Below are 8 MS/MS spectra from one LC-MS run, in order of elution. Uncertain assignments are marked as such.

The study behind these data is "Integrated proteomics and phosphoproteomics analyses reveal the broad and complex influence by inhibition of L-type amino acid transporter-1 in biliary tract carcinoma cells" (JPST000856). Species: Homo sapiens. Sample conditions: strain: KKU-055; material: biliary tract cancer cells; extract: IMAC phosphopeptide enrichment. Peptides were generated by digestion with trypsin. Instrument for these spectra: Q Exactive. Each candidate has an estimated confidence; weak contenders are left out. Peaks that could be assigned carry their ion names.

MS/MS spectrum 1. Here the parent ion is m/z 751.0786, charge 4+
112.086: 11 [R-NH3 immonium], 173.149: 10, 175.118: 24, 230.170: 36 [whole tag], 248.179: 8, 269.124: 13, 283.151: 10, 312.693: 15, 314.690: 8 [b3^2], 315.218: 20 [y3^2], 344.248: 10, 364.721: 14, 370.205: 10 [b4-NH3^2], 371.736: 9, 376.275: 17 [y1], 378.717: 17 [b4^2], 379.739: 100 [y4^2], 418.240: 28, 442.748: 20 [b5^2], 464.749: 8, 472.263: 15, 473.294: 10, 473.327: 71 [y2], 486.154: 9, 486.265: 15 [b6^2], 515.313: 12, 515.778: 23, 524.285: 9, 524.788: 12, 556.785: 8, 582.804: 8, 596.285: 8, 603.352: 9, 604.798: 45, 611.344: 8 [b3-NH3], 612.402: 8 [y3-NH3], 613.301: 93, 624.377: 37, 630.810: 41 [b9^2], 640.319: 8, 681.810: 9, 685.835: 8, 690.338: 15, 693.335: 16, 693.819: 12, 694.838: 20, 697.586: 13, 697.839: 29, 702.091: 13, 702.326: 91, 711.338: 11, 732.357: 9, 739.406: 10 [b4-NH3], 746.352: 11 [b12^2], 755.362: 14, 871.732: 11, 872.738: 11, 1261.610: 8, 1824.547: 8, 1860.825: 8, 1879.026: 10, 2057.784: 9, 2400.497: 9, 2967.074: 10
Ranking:
* (+229.16)-RQNQQSSSDSGSSS(+79.97)S(+79.97)SEDERPK(+229.16), probability 15%
* (+229.16)-RQNQQSSSDSGSSSS(+79.97)S(+79.97)EDERPK(+229.16), probability 15%
* (+229.16)-RQNQQSSSDSGSS(+79.97)S(+79.97)SSEDERPK(+229.16), probability 10%
* (+229.16)-RQNQQSSSDSGSS(+79.97)SS(+79.97)SEDERPK(+229.16), probability 10%
The fragments leave the site open.

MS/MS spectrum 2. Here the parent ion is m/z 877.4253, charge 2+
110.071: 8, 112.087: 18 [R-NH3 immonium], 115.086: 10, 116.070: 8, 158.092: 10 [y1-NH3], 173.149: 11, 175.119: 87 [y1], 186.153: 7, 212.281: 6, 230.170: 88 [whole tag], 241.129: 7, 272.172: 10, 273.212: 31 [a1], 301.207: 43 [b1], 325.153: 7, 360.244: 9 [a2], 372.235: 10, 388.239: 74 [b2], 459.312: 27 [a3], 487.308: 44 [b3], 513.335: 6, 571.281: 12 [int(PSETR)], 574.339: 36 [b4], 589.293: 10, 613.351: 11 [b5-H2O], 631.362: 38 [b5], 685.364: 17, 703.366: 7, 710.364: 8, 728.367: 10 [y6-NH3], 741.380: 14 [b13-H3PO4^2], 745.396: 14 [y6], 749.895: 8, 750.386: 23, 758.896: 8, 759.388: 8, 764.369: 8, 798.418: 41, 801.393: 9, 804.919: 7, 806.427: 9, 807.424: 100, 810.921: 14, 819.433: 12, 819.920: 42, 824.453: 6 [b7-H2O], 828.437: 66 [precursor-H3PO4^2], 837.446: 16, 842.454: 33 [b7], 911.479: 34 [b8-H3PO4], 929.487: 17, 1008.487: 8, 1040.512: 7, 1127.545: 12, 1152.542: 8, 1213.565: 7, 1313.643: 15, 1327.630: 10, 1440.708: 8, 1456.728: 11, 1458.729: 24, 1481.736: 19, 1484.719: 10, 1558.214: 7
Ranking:
* (+229.16)-ASVSGPNS(+79.97)PSETRR, probability 90%

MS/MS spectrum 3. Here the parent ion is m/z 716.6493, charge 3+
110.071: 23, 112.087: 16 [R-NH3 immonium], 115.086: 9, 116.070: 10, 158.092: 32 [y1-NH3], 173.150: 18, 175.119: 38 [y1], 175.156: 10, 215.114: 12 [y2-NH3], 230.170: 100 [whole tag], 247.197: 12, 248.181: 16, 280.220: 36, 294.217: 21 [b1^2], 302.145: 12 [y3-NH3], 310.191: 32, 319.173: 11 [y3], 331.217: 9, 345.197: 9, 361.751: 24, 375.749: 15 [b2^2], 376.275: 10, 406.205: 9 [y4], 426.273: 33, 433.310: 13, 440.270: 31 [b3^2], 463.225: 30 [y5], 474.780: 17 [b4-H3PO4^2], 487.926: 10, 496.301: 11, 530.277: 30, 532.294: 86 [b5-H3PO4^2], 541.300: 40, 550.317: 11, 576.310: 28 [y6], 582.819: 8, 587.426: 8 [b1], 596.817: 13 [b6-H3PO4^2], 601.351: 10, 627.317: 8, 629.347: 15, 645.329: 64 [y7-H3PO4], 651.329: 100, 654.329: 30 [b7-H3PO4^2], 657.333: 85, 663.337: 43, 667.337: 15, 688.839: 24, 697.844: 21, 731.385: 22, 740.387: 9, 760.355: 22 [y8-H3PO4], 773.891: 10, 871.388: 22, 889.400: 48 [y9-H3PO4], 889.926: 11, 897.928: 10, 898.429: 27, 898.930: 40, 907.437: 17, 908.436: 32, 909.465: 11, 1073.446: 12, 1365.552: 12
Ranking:
* (+229.16)-K(+229.16)YES(+79.97)DEDS(+79.97)LGSSGR, probability 99%

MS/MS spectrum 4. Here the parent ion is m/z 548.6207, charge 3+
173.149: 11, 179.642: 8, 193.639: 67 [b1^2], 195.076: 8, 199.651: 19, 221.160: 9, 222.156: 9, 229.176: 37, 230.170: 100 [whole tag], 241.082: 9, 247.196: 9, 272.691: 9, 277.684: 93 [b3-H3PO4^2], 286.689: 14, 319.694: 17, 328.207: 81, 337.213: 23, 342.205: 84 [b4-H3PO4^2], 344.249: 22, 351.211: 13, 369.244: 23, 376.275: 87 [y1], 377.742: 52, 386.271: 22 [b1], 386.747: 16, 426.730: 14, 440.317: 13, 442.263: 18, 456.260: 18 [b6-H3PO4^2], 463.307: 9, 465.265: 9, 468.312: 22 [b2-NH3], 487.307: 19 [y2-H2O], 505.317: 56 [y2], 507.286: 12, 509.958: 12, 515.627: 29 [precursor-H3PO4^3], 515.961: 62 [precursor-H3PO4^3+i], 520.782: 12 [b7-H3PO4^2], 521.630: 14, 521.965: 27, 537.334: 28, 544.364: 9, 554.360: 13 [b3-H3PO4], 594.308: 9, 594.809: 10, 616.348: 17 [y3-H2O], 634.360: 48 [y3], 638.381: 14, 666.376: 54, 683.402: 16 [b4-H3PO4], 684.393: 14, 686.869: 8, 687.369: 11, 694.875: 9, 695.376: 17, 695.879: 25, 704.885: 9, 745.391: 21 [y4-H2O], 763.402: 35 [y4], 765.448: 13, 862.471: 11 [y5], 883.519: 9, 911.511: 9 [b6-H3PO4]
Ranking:
* (+229.16)-RVS(+79.97)EVEEEK(+229.16) at M+1, probability 90%

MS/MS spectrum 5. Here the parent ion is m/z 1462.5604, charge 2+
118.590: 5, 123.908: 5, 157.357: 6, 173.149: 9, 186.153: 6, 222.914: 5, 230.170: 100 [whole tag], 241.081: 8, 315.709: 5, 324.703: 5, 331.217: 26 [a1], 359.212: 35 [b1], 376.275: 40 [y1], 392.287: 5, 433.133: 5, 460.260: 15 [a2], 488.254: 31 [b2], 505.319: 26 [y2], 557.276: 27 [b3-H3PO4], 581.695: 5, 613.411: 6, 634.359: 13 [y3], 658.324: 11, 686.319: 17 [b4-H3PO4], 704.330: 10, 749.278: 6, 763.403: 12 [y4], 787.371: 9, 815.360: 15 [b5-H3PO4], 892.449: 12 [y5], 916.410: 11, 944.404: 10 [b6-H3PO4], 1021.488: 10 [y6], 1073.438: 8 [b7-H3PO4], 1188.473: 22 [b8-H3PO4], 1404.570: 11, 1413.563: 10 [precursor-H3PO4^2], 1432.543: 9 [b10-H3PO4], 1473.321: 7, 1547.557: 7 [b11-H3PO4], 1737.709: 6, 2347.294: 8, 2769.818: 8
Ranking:
* (+229.16)-EES(+79.97)EEEEDEDDEEEEEEEK(+229.16), probability 99%

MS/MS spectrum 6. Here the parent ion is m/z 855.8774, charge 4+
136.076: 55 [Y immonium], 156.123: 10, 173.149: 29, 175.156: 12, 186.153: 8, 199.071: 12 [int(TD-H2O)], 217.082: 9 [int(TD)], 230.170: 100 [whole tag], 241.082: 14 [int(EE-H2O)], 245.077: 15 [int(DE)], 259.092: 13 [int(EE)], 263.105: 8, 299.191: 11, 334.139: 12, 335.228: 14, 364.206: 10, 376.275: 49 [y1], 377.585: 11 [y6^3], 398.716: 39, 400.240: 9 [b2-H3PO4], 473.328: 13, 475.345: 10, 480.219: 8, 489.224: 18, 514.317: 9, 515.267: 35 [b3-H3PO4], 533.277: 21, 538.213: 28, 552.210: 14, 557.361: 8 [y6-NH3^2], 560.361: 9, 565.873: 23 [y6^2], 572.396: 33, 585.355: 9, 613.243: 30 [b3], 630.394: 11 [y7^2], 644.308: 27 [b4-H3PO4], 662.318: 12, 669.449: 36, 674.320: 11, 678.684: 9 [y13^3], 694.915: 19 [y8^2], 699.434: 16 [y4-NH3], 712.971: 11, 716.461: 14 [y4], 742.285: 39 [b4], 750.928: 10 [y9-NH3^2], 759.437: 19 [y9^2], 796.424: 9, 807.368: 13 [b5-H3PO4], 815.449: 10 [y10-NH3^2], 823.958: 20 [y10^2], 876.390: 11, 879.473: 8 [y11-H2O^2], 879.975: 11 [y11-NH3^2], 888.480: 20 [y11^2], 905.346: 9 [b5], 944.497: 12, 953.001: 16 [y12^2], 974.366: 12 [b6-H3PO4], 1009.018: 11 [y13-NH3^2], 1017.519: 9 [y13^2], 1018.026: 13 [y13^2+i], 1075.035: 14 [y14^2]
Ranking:
* (+229.16)-S(+79.97)TDEYS(+79.97)EADEEEEEEEGK(+229.16)PSRK(+229.16), probability 80%
* (+229.16)-ST(+79.97)DEYS(+79.97)EADEEEEEEEGK(+229.16)PSRK(+229.16), probability 15%
The fragments leave the site open.

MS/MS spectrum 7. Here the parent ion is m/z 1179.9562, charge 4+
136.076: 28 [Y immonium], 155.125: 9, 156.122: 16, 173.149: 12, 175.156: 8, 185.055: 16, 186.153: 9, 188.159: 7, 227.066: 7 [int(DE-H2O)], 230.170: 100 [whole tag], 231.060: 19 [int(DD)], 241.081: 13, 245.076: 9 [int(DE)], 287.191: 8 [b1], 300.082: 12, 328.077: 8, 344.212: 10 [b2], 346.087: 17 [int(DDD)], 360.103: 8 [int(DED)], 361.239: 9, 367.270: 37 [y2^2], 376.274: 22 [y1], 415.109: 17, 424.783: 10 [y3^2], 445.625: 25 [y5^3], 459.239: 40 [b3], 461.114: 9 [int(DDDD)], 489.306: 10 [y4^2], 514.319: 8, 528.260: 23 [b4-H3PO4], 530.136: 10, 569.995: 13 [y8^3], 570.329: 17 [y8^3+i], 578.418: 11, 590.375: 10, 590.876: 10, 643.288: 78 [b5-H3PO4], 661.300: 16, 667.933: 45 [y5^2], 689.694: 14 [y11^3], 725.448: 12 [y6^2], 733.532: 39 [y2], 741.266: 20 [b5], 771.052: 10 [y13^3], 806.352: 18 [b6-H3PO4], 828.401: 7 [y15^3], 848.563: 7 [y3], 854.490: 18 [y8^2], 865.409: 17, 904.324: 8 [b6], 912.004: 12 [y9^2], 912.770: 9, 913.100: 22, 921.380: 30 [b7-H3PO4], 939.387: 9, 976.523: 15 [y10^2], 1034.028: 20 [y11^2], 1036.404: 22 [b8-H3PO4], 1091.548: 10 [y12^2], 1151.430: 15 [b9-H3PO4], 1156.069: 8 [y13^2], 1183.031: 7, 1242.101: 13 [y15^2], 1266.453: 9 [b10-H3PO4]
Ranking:
* (+229.16)-GGDS(+79.97)DYDDDDDDDS(+79.97)DDQGDEDDEDEEDK(+229.16)EDK(+229.16)K(+229.16), probability 99%

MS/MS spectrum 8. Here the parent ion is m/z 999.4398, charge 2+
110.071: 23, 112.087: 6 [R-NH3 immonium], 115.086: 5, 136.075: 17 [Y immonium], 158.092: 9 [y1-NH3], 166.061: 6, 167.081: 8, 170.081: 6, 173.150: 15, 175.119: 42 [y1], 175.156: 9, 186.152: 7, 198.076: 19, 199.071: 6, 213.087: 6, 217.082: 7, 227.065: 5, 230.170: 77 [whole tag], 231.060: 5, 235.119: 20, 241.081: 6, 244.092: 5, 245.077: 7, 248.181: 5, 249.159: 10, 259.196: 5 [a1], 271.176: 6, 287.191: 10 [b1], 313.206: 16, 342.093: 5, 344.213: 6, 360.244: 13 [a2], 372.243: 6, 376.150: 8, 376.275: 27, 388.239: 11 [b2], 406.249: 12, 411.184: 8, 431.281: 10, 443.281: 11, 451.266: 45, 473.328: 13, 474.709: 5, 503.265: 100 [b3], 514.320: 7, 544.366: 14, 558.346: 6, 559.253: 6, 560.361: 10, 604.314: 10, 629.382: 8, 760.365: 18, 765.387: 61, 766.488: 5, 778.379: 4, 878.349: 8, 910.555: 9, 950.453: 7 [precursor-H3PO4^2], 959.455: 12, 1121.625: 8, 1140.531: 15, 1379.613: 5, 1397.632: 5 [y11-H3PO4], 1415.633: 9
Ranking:
* (+229.16)-GTDIMYT(+79.97)GTLDC(+57.02)WR, probability 60%
* (+229.16)-GTDIMYTGT(+79.97)LDC(+57.02)WR, probability 20%
* (+229.16)-GTDIMY(+79.97)TGTLDC(+57.02)WR, probability 10%
The fragments leave the site open.